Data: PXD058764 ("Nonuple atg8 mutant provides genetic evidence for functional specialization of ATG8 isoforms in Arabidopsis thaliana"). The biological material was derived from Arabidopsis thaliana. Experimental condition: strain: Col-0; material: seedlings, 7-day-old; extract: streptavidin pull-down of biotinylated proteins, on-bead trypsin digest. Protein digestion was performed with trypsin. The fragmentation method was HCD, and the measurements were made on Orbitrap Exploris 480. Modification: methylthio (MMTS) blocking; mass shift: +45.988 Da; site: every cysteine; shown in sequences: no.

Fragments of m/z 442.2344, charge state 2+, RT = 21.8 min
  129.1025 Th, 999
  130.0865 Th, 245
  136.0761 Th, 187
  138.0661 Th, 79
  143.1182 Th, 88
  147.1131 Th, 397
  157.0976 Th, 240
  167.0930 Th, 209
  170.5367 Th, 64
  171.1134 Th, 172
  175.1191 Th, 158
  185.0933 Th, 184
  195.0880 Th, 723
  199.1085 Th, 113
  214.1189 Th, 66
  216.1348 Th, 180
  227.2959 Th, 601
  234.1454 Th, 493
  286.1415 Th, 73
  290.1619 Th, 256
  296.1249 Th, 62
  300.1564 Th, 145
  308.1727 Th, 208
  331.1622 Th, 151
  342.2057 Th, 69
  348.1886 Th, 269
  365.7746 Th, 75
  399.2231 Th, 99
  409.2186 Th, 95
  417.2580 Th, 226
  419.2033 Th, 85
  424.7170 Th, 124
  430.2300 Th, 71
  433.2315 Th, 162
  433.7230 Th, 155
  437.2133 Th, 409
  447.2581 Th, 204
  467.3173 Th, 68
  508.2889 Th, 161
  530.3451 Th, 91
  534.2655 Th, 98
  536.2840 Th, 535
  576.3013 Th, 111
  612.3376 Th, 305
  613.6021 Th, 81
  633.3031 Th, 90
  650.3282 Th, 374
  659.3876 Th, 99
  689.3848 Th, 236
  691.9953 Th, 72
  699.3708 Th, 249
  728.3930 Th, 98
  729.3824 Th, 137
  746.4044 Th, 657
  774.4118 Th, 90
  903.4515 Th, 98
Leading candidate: HGLEVNSK (99%)
Mods: none
Formula: C37H62N12O13
Monoisotopic mass: 882.4559 Da
Bonds covered: 7 of 7
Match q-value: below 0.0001
Order taken from the database: none
Matched peaks:
  129.1025 Th, 999 = y1-H2O
  130.0865 Th, 245 = y1-NH3
  136.0761 Th, 187 = none
  138.0661 Th, 79 = none
  143.1182 Th, 88 = GL-CO internal
  147.1131 Th, 397 = y1
  157.0976 Th, 240 = none
  167.0930 Th, 209 = a2
  170.5367 Th, 64 = none
  171.1134 Th, 172 = GL internal
  175.1191 Th, 158 = none
  185.0933 Th, 184 = none
  195.0880 Th, 723 = b2
  199.1085 Th, 113 = none
  214.1189 Th, 66 = VN internal
  216.1348 Th, 180 = y2-H2O
  227.2959 Th, 601 = none
  234.1454 Th, 493 = y2
  286.1415 Th, 73 = none
  290.1619 Th, 256 = b3-H2O
  296.1249 Th, 62 = none
  300.1564 Th, 145 = GLE internal
  308.1727 Th, 208 = b3
  331.1622 Th, 151 = y3-NH3
  342.2057 Th, 69 = LEV internal
  348.1886 Th, 269 = y3
  365.7746 Th, 75 = none
  399.2231 Th, 99 = GLEV internal
  409.2186 Th, 95 = a4
  417.2580 Th, 226 = none
  419.2033 Th, 85 = b4-H2O
  424.7170 Th, 124 = none
  430.2300 Th, 71 = y4-NH3
  433.2315 Th, 162 = parent-H2O++
  433.7230 Th, 155 = parent-NH3++
  437.2133 Th, 409 = b4
  447.2581 Th, 204 = y4
  467.3173 Th, 68 = none
  508.2889 Th, 161 = a5
  530.3451 Th, 91 = none
  534.2655 Th, 98 = none
  536.2840 Th, 535 = b5
  576.3013 Th, 111 = y5
  612.3376 Th, 305 = none
  613.6021 Th, 81 = none
  633.3031 Th, 90 = b6-NH3
  650.3282 Th, 374 = b6
  659.3876 Th, 99 = none
  689.3848 Th, 236 = y6
  691.9953 Th, 72 = none
  699.3708 Th, 249 = none
  728.3930 Th, 98 = y7-H2O
  729.3824 Th, 137 = y7-NH3
  746.4044 Th, 657 = y7
  774.4118 Th, 90 = none
  903.4515 Th, 98 = none